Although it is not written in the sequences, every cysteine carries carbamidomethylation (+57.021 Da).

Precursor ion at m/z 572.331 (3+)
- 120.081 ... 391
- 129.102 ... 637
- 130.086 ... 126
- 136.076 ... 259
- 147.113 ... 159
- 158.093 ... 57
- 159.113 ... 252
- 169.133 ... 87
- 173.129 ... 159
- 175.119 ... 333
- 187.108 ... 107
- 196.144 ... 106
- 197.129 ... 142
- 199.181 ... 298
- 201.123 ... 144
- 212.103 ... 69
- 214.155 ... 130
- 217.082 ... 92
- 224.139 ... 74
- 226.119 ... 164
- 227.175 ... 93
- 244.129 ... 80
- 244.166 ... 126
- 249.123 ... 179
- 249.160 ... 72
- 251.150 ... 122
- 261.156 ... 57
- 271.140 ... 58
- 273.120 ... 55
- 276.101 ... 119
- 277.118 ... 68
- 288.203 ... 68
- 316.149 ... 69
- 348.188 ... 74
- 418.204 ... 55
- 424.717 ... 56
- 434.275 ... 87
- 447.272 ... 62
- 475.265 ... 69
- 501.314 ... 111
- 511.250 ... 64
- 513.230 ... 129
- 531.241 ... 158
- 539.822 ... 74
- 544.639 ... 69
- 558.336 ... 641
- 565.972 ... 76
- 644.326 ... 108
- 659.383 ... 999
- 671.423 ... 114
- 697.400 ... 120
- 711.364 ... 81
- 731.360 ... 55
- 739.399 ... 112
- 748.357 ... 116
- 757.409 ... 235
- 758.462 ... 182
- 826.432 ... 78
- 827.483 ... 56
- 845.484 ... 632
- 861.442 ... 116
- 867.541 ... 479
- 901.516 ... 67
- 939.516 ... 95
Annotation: 175.12 y1 +R, 288.20 y2 +L, 501.31 y4 +NV, 558.34 y5 +G, 659.38 y6 +T, 845.48 y8 +SV, 227.18 b2 +II, 757.41 b7, 158.09 y1-NH3, 169.13 b3-H2O 2+, 739.40 b7-H2O, 939.52 b9-H2O, 199.18 a2, 271.14 int(GNV), 273.12 int(TGN)
Candidates:
#1 IIKGEDTISVTGNVLR (secure)
Mods: none | Chemical formula: C74H131N21O25 | Calculated monoisotopic mass: 1713.9625 Da | Bond coverage: 8 of 15 | Species: Aliivibrio salmonicida | Order taken from the database: K3-T7, S9-V10, N13-V14

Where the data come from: Derived from Aliivibrio salmonicida LFI1238. Peptides were generated by digestion with trypsin. The fragmentation method was HCD, and the measurements were made on Q Exactive.